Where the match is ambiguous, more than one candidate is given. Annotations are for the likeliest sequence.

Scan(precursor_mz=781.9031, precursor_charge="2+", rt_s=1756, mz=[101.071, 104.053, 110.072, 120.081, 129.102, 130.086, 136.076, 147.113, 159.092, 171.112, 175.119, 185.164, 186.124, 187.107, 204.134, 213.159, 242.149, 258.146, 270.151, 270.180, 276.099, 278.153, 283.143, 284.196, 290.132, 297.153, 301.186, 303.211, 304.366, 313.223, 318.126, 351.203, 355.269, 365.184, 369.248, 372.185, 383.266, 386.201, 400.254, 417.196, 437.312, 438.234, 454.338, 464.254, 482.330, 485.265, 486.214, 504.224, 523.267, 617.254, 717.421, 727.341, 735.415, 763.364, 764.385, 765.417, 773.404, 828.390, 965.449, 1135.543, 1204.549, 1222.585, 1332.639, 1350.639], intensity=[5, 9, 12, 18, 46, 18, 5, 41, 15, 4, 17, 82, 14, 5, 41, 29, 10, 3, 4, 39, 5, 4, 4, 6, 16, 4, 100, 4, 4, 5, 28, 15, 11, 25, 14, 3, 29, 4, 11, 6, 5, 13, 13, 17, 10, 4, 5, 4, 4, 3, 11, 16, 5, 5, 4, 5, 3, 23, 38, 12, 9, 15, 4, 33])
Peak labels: 147.113 (y1), 204.134 (y2), 351.203 (y3), 438.234 (y4), 727.341 (y7), 828.390 (y8), 965.449 (y9), 1135.543 (y11), 1222.585 (y12), 1350.639 (y14), 213.159 (b2), 270.180 (b3), 735.415 (b8), 129.102 (y1-H2O), 130.086 (y1-NH3), 186.124 (y2-H2O), 187.107 (y2-NH3), 1332.639 (y14-H2O), 185.164 (a2), 171.112 (internal IG), 242.149 (internal IGA), 258.146 (internal SGI), 104.053 (imm(M)), 110.072 (imm(H)), 120.081 (imm(F))
Hits:
- VIGASGIHTGTMSFGK | confident, 99%
Formula: C68H111N19O21S | Explained intensity: 56% | Bond coverage: 11 of 15 | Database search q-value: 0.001 | Neutral mass: 1561.792 Da | Residues whose order the peaks leave open: V1-I2, G6-I7, G10-M12

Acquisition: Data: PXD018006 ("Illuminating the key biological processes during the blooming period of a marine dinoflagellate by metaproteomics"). This sample is of Prorocentrum donghaiense origin. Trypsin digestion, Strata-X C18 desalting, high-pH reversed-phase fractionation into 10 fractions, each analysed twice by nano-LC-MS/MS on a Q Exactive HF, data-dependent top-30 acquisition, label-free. Experimental condition: material: cells (field phytoplankton); setting: coastal sea, dinoflagellate bloom area; extract: tryptic peptides, high-pH reversed-phase fraction. The proteins had been digested by trypsin. Instrument: Q Exactive HF; fragmentation: HCD.